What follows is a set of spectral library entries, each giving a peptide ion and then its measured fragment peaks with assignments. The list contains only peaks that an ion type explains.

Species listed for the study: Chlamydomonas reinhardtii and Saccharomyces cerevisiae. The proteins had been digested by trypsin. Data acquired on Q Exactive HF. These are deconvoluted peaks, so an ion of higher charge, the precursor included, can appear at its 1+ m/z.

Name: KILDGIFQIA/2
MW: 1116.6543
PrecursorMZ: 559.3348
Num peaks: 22
84.045 10 imm Q-NH3
84.081 12 imm K-NH3
86.097 100 imm L/I
90.055 4 y1
101.071 21 imm Q
120.081 63 imm F
203.139 26 y2
276.134 30 FQ internal
286.139 5 LDG internal
313.186 4 y3-H2O
355.271 4 b3
399.224 8 ILDG internal
470.297 8 b4
527.321 5 b5
612.409 9 a6
622.392 4 b6-H2O
640.403 61 b6
759.477 5 a7
787.470 27 b7
887.535 6 a8
898.504 5 b8-NH3
915.529 40 b8
Confidence: near certain, 99%

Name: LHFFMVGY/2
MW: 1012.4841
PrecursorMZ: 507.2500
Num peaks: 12
72.081 62 imm V
86.097 100 imm L/I
110.072 16 imm H
120.081 38 imm F
136.076 46 imm Y
182.081 61 y1
239.103 41 y2
251.150 18 b2
285.134 7 HF internal
398.219 22 b3
545.289 12 b4
676.325 8 b5
Confidence: near certain, 99%